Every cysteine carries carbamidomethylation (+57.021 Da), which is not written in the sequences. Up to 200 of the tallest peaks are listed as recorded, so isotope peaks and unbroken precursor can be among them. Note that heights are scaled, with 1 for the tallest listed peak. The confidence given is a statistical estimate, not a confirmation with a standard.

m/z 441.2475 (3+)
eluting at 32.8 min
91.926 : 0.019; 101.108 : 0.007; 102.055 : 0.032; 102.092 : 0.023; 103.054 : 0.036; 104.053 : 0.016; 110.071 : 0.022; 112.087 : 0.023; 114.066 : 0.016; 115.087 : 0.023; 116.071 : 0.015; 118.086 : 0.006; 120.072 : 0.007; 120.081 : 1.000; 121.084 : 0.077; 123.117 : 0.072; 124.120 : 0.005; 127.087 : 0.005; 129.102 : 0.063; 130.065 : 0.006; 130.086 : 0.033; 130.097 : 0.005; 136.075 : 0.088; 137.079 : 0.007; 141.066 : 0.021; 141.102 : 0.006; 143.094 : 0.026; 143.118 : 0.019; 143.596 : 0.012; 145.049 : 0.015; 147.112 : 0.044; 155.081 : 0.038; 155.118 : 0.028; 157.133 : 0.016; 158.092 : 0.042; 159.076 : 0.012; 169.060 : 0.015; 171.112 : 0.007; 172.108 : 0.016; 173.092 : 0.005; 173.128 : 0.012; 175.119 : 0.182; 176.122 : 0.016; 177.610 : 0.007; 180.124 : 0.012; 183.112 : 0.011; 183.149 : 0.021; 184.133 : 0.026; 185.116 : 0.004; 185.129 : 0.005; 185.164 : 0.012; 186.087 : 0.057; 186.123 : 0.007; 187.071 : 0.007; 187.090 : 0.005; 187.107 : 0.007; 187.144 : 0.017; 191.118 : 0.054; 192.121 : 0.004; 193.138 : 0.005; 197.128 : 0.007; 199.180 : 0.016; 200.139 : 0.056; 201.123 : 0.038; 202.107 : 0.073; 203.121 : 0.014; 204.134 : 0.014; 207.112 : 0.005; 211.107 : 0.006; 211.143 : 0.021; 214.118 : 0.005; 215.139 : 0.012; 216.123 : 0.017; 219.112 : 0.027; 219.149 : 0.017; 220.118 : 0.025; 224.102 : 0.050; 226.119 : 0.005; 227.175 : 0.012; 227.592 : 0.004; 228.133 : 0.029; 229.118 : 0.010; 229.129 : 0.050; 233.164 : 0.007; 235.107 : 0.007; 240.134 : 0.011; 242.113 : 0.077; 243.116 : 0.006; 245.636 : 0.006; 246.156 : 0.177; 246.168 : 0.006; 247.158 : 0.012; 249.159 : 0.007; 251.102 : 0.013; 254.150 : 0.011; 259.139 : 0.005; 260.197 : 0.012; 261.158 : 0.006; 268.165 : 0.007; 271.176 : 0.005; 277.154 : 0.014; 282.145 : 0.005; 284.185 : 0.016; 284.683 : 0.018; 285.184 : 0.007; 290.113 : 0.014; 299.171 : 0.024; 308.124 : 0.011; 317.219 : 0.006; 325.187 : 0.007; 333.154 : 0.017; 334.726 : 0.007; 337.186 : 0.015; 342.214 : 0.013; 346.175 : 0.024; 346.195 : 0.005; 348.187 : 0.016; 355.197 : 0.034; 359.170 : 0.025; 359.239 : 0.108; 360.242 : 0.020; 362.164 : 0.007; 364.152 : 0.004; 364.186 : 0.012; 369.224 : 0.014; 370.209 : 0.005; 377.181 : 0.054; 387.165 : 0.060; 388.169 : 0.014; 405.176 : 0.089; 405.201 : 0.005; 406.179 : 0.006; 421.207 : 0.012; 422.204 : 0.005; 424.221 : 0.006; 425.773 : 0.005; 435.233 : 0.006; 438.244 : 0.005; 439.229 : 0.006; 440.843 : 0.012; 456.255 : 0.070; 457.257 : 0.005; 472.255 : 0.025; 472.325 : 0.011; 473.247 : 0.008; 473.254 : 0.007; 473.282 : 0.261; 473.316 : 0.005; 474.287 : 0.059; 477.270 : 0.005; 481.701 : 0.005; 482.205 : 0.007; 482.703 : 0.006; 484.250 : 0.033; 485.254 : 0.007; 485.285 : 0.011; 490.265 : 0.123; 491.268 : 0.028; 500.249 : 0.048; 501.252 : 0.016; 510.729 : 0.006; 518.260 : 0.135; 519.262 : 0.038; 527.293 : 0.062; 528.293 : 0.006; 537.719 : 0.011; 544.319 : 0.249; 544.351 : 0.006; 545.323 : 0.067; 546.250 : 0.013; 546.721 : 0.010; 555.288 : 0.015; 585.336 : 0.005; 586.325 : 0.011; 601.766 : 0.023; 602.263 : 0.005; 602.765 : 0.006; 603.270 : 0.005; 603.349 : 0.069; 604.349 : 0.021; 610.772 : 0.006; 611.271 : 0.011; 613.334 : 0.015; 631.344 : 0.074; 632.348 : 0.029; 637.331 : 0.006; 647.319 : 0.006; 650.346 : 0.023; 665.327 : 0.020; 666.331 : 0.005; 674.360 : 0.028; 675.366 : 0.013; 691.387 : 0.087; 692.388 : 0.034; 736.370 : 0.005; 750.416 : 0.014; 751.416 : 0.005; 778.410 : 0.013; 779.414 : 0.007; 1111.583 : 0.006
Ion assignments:
y(1) +R	175.119
y(2) +A	246.156
y(3) +I	359.239
y(3)^2+	180.124
y(4) +N	473.282
y(5) +A	544.319
y(6) +F	691.387
y(6)^2+	346.195
y(10)	1111.583
b(2) +LP	211.143
b(3) +G	268.165
b(4) +S	355.197
b(5) +Y	518.260
b(6) +L	631.344
b(7) +F	778.410
y(1)-17	158.092
y(2)-17	229.129
y(3)-17	342.214
y(4)-17	456.255
y(5)-17	527.293
y(6)-17	674.360
b(4)-18	337.186
b(5)-18	500.249
b(6)-18	613.334
a(2)	183.149
a(5)	490.265
a(6)	603.349
a(7)	750.416
internal-PG-28	127.087
internal-PG	155.081
internal-IA-28	157.133
internal-IA	185.129
internal-AN	186.087
internal-FA-28	191.118
internal-NI-28	200.139
internal-FA	219.112
internal-PGS-18	224.102
internal-NI	228.133
internal-LF-28	233.164
internal-PGS	242.113
internal-YL-28	249.159
internal-SY	251.102
internal-LF	261.158
internal-YL	277.154
internal-GSY-18	290.113
internal-ANI	299.171
internal-GSY	308.124
internal-FAN	333.154
internal-SYL-18	346.175
internal-SYL	364.186
internal-ANIA	370.209
internal-PGSY	405.176
internal-GSYL	421.207
internal-YLF	424.221
internal-PGSYLF	665.327
immonium R-17	112.087
immonium F	120.081
immonium Y	136.075
immonium F isotope	121.084
immonium Y isotope	137.079
y(1) isotope	176.122
internal-AN isotope	187.090
internal-FA-28 isotope	192.121
internal-PGS isotope	243.116
y(2) isotope	247.158
y(3) isotope	360.242
internal-PGSY isotope	406.179
y(4)-17 isotope	457.257
y(4) isotope	474.287
a(5) isotope	491.268
b(5)-18 isotope	501.252
b(5) isotope	519.262
y(5)-17 isotope	528.293
y(5) isotope	545.323
a(6) isotope	604.349
b(6) isotope	632.348
internal-PGSYLF isotope	666.331
y(6)-17 isotope	675.366
y(6) isotope	692.388
a(7) isotope	751.416
b(7) isotope	779.414
Assignment: LPGSYLFANIAR
Confidence: 99%
Modifications: none | Calculated monoisotopic mass: 1320.7190 Da | Error: +1.2 ppm | Intensity explained: 71% | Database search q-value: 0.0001 | Organism: Thermoclostridium stercorarium

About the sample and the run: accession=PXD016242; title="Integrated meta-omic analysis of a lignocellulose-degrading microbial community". Sample details: organism: SEM1b microbial consortium (Ruminiclostridium thermocellum, Coprothermobacter proteolyticus, Methanothermobacter thermautotrophicus and others); material: cells from culture; medium: spruce cellulose medium; time: 18 h. Proteolysis: trypsin. Measured on Q Exactive (HCD).